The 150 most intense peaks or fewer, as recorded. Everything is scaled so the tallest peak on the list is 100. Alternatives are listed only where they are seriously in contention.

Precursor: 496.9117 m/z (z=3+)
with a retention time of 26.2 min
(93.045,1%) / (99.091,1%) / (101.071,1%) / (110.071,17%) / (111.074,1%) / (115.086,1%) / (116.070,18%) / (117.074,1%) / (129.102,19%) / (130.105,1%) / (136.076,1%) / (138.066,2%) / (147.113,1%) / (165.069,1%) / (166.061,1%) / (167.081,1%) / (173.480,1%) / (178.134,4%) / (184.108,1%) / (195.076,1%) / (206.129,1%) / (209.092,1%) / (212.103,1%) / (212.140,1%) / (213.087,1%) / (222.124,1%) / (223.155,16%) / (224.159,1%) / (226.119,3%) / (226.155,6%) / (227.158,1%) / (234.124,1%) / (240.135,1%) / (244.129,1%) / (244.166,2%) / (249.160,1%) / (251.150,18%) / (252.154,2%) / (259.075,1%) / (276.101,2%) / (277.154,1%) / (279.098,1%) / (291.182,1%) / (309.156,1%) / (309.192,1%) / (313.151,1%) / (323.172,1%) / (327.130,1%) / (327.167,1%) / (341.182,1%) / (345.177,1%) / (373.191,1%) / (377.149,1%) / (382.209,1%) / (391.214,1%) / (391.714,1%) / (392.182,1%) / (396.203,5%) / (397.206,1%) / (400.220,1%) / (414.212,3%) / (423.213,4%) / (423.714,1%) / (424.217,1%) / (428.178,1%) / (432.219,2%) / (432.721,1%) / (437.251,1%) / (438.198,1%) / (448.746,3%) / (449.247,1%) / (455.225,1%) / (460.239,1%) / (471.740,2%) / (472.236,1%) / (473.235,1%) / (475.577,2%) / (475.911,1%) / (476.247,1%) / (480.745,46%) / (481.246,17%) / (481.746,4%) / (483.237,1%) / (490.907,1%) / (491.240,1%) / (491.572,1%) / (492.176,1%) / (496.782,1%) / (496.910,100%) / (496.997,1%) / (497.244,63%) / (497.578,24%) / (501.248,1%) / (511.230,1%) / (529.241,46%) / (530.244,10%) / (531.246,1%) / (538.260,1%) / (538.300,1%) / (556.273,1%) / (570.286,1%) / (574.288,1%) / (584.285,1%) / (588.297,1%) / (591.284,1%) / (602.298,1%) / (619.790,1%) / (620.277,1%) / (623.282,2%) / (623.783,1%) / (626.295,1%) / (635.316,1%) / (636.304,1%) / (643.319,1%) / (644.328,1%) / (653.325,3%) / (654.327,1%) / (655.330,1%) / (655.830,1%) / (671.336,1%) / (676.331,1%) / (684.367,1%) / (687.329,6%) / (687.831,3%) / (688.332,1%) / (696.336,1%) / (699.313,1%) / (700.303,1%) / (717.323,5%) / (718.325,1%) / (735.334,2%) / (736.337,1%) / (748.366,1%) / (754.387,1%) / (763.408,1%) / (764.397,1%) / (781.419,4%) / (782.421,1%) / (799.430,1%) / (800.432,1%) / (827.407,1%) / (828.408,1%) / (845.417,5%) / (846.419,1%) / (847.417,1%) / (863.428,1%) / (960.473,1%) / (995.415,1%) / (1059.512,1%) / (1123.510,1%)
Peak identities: y1 +P = 116.07; y2 +K = 244.17; y4 +TD = 460.24; y5 +Q = 588.30; y6 +M[Oxidation] = 735.33; y7 +K = 863.43; y7 2+ = 432.22; y8 2+ +P = 480.75; y9 2+ +D = 538.26; y10 2+ +Y = 619.79; y11 2+ +L = 676.33; b2 +HL = 251.15; b3 +Y = 414.21; b4 +D = 529.24; b5 +P = 626.30; b6 +K = 754.39; b10 2+ = 623.28; b11 2+ +K = 687.33; y2-H2O = 226.16; y3-H2O = 341.18; y5-H2O = 570.29; y6-CH4SO = 671.34; y6-H2O = 717.32; y7-CH4SO = 799.43; y7-H2O = 845.42; y7-CH4SO 2+ = 400.22; y7-H2O 2+ = 423.21; y8-CH4SO 2+ = 448.75; y8-H2O 2+ = 471.74; b3-H2O = 396.20; b4-H2O = 511.23; a2 = 223.16; a4 = 501.25; precursor-CH4SO 3+ = 475.58; precursor-H2O 3+ = 490.91; precursor-NH3 3+ = 491.24; precursor 3+ = 496.91; internal DP = 213.09; internal DK = 244.13; internal LY-CO = 249.16; internal M[Oxidation]Q = 276.10; internal LY = 277.15; internal YD = 279.10; internal TDK-H2O = 327.17; internal TDK = 345.18; internal PKM[Oxidation] = 373.19; internal M[Oxidation]QT = 377.15; internal LYD = 392.18; internal QTDK = 473.24; internal M[Oxidation]QTD = 492.18; internal PKM[Oxidation]QT = 602.30; immonium Q = 101.07; immonium H = 110.07; immonium Y = 136.08; immonium H isotope = 111.07; y1 isotope = 117.07; a2 isotope = 224.16; y2-H2O isotope = 227.16; b2 isotope = 252.15; b3-H2O isotope = 397.21; y7-H2O 2+ isotope = 423.71; y7-H2O 2+ 2nd isotope = 424.22; y7 2+ isotope = 432.72; y8-CH4SO 2+ isotope = 449.25; precursor-CH4SO 3+ isotope = 475.91; precursor-CH4SO 3+ 2nd isotope = 476.25; y8 2+ isotope = 481.25; y8 2+ 2nd isotope = 481.75; precursor-NH3 3+ isotope = 491.57; precursor 3+ isotope = 497.24; precursor 3+ 2nd isotope = 497.58; b4 isotope = 530.24; b4 2nd isotope = 531.25; b10 2+ isotope = 623.78; b11 2+ isotope = 687.83; b11 2+ 2nd isotope = 688.33; y6-H2O isotope = 718.33; y6 isotope = 736.34; y7-CH4SO isotope = 800.43; y7-H2O isotope = 846.42; y7-H2O 2nd isotope = 847.42
Interpretation: HLYDPKM[Oxidation]QTDKP
Assignment confidence: 0.99
Mods: oxidation on M7
Chemical formula: C65H101N17O21S
Calculated mass: 1487.7079 Da
Mass error: +3.6 ppm
Share of listed intensity explained: 87%
Backbone bonds with an ion: 10 of 11
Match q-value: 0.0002
Protein's organism: Homo sapiens

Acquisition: The sample originates from Homo sapiens. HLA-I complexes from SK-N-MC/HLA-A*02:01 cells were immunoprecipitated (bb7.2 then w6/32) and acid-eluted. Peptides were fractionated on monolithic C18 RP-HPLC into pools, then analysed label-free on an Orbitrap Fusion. Sample conditions: run type: fraction series; strain: SK-N-MC expressing HLA-A*02:01; material: cells; health: Ewing sarcoma; treatment: interferon gamma; dose: 100 IU/mL; time: 24 h; extract: HLA class I peptides (bb7.2 immunoprecipitation); fraction: 3. Prep note: protease digestion skipped. Which instrument and fragmentation? Orbitrap Fusion and HCD.